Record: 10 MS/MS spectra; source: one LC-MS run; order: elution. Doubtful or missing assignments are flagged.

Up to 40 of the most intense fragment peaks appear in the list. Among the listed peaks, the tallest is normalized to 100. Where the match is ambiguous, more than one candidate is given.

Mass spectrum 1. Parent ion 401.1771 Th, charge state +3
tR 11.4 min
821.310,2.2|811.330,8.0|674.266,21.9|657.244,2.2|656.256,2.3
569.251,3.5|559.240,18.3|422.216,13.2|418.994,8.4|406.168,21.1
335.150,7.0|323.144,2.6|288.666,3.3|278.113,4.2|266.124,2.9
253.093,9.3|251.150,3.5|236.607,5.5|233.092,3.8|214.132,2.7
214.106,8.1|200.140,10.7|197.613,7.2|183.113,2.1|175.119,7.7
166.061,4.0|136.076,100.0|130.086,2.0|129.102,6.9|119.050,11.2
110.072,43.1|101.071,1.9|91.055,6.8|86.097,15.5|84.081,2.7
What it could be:
1) YNIHDSHC[+57.0215]R (99%)
Molecular formula: C49H72N18O16S; Calculated mass: 1200.5094 Da; Observed mass: 1200.509 Da
Annotated peaks:
imm(Y) 136.076
imm(H) 110.072
y5 674.266
y6 2+ 406.168
y4 559.240
imm(L/I) 86.097
HD internal 253.093
y6 811.330
y1 175.119
y2 335.150
y3 2+ 236.607
b2 278.113
IH internal 251.150
y5-H2O 656.256
y5-NH3 657.244

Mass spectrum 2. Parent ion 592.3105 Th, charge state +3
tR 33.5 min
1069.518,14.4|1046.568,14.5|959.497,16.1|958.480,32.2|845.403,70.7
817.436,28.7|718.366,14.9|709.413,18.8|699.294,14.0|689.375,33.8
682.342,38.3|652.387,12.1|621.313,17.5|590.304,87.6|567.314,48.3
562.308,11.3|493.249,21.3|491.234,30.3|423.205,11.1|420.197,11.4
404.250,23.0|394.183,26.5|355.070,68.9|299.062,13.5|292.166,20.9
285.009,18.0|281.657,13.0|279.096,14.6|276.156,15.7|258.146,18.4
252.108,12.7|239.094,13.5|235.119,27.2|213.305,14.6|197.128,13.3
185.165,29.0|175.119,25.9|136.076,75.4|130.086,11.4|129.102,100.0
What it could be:
1) VPHNAAVQIYDYKEK (99%)
Molecular formula: C81H123N21O24; Calculated mass: 1773.9050 Da; Observed mass: 1773.910 Da
Annotated peaks:
y1-H2O 129.102
b6 590.304
imm(Y) 136.076
y6 845.403
y4 567.314
y5 682.342
b7 689.375
y7 958.480
PHNAA internal 491.234
b8 817.436
PH internal 235.119
HNAA internal 394.183
y3 404.250
YK internal 292.166
y2-H2O 258.146
y2 276.156
YD internal 279.096
y8-NH3 1069.518
b2 197.128
HN internal 252.108
PHNA internal 420.197
y1-NH3 130.086
a6 562.308
y6 2+ 423.205

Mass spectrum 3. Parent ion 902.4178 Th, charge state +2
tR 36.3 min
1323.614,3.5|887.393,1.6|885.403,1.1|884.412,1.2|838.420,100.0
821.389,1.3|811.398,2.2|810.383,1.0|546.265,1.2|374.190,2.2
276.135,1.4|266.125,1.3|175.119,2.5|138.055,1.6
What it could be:
1) GAHNTPATC[+57.0215]PPFQYSR (60%)
Observed mass: 1802.821 Da
Annotated peaks:
y11 1323.614
y1 175.119
b3 266.125

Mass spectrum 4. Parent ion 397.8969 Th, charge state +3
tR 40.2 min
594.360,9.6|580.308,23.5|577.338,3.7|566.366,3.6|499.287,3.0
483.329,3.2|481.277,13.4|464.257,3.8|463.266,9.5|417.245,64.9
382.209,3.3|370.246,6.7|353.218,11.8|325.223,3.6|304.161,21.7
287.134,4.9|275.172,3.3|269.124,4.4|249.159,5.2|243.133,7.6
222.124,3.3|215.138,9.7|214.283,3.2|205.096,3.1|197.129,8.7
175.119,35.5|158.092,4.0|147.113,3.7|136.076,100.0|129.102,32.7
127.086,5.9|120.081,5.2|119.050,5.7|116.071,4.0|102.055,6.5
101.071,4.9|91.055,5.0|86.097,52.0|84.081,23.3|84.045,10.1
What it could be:
1) ELKQLYLER (99%)
Molecular formula: C54H90N14O16; Calculated mass: 1190.6659 Da; Observed mass: 1190.669 Da
Annotated peaks:
imm(Y) 136.076
y3 417.245
imm(L/I) 86.097
y1 175.119
y4 580.308
imm(K-NH3) 84.081
y2 304.161
b4-H2O 481.277
b3-H2O 353.218
imm(E-H2O) 84.045
a2 215.138
b5-H2O 594.360
b2 243.133
LKQ internal 370.246
a1 102.055
y2-NH3 287.134
imm(Q) 101.071
y1-NH3 158.092
LKQL internal 483.329
b4 499.287

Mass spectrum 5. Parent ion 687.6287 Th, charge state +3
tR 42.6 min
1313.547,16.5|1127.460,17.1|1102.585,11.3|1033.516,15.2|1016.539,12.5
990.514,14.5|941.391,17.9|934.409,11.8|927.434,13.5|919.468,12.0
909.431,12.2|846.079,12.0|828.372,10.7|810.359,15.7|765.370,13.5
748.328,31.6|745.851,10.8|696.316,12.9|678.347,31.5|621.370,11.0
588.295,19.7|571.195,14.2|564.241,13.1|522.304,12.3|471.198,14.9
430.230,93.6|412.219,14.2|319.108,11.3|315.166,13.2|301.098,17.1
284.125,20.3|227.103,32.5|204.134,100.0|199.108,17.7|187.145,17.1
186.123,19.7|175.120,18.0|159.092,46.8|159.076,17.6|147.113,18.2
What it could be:
1) ASC[+57.0215]DHVRDWWC[+57.0215]GTPEGK (99%)
Molecular formula: C87H125N27O28S2; Calculated mass: 2059.8629 Da; Observed mass: 2059.864 Da
Annotated peaks:
y2 204.134
y4 430.230
imm(W) 159.092
PE internal 227.103
y7 748.328
PEG internal 284.125
y2-H2O 186.123
y6 588.295
y1 147.113
b8 941.391
TP internal 199.108
b2 159.076
b9 1127.460
b3-H2O 301.098
b10 1313.547
b8 2+ 471.198
b5 571.195
y4-H2O 412.219
y3-H2O 315.166
b9 2+ 564.241
y11 2+ 696.316
y8 934.409
b3 319.108
y12 2+ 745.851

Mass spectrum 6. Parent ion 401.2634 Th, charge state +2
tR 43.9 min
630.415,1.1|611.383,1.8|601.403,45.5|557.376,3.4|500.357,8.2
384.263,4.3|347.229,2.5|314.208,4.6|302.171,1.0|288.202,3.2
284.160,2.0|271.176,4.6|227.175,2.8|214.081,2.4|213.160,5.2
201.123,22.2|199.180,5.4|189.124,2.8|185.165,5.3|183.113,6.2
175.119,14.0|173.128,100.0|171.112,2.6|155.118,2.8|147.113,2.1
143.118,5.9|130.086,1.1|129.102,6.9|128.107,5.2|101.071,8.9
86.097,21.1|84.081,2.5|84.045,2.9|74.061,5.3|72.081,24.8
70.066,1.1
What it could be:
1) TVTVLIR (80%)
Observed mass: 800.512 Da
Annotated peaks:
a2 173.128
y5 601.403
imm(V) 72.081
b2 201.123
imm(L/I) 86.097
y1 175.119
y4 500.357
b2-H2O 183.113
LI-CO internal 199.180
a1 74.061
VL-CO internal 185.165
VL internal 213.160
y2-NH3 271.176
TVL internal 314.208
y3-NH3 384.263
y2 288.202
LI internal 227.175
b3-H2O 284.160
b3 302.171

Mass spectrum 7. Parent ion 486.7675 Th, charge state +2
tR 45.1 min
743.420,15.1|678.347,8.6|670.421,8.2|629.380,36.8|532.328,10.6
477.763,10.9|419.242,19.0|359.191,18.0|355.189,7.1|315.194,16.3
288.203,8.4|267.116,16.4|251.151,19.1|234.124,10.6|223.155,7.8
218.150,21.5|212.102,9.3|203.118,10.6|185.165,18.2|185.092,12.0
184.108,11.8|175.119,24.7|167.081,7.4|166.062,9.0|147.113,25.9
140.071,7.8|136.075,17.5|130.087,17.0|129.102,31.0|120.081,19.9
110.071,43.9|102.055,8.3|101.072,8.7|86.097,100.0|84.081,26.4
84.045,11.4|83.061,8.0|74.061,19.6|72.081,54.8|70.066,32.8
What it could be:
1) QTNPLMIR (99%)
Molecular formula: C41H73N13O12S; Calculated mass: 971.5222 Da; Observed mass: 971.520 Da
Annotated peaks:
imm(L/I) 86.097
y5 629.380
imm(P) 70.066
y1 175.119
imm(T) 74.061
y3 419.242
y5 2+ 315.194
y6 743.420
imm(Q-NH3) 84.045
parent-H2O 2+ 477.763
y4 532.328
b2-H2O 212.102
a1 101.072
y2 288.203

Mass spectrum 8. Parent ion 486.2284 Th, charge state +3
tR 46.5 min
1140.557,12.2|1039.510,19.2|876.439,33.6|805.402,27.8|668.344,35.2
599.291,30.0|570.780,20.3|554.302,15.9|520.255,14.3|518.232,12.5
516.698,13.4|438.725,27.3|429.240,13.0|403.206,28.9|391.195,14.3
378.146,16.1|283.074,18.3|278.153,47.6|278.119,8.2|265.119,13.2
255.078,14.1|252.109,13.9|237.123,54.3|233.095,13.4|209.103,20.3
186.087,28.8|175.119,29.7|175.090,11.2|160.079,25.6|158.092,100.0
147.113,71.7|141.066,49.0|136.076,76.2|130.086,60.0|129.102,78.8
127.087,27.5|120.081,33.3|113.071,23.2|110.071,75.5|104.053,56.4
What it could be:
1) NAMTYAHNYLMK (99%)
Molecular formula: C64H97N17O18S2; Calculated mass: 1455.6639 Da; Observed mass: 1455.663 Da
Annotated peaks:
a2 158.092
y1-H2O 129.102
imm(Y) 136.076
imm(H) 110.071
y1 147.113
y1-NH3 130.086
imm(M) 104.053
TY-CO internal 237.123
y2 278.153
y5 668.344
y7 876.439
y6 2+ 403.206
b2 186.087
y6 805.402
y7 2+ 438.725
AH internal 209.103
y9 2+ 570.780
y8 1039.510
y4 554.302
NYL internal 391.195
y8 2+ 520.255
HN internal 252.109
MT internal 233.095
TY internal 265.119
y9 1140.557

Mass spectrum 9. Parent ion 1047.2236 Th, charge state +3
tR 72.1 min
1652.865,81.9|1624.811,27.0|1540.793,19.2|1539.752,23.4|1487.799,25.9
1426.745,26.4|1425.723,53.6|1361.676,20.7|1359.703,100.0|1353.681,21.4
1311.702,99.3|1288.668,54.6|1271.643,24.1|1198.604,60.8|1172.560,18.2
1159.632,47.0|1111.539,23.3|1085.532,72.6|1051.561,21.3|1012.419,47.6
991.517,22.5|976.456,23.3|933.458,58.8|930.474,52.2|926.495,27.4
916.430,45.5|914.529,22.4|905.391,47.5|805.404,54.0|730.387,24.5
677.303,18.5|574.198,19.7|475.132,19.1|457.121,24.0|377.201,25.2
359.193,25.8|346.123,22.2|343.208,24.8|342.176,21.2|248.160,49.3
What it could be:
1) LVENTERNELINNLKAELLQSNAGVETK (65%)
2) LVENTERNELINNLKAELIQSNAGVETK (25%)
I/L variants: identical fragment masses.
Observed mass: 3138.649 Da
Annotated peaks (first sequence):
y13 1359.703
b11 1311.702
b14 1652.865
b9 1085.532
b10 1198.604
y9 933.458
y12 1288.668
y8 805.404
b12 1425.723
y2 248.160
y11 1159.632
y9-NH3 916.430
b16 2+ 926.495
y14 1487.799
y3-H2O 359.193
y3 377.201
y12-NH3 1271.643
b13 1539.752
INN internal 342.176

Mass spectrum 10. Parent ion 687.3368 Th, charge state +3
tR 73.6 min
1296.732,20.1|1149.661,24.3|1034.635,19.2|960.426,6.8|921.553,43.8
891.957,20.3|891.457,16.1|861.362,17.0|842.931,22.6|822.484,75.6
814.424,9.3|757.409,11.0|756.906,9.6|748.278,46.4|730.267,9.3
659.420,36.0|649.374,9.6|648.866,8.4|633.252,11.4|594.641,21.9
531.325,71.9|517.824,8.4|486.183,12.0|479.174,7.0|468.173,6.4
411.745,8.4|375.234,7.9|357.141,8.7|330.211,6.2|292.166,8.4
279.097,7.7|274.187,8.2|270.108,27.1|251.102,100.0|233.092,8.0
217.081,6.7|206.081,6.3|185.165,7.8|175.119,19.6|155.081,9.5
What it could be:
1) DYPGDSEFDIVYKGVTVR (99%)
Molecular formula: C93H138N22O31; Calculated mass: 2058.9898 Da; Observed mass: 2058.989 Da
Annotated peaks:
a2 251.102
y7 822.484
y5 531.325
y8 921.553
y6 659.420
PGD internal 270.108
y10 1149.661
y15 2+ 842.931
y16 3+ 594.641
y16 2+ M+1 891.957
y11 1296.732
y1 175.119
y9 1034.635
y16 2+ 891.457
PGDSE internal 486.183
PGDSEF internal 633.252
y13 2+ M+1 757.409
y13 2+ 756.906
PG internal 155.081
y14 2+ 814.424
PGDS internal 357.141
y7 2+ 411.745
y11 2+ 648.866
YK internal 292.166
y9 2+ 517.824
y2 274.187
y3 375.234
b2 279.097
DSEF internal 479.174
SE internal 217.081
y6 2+ 330.211

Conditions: The sample was obtained from Dreissena polymorpha. Proteolysis: trypsin. Data acquired on Q Exactive HF.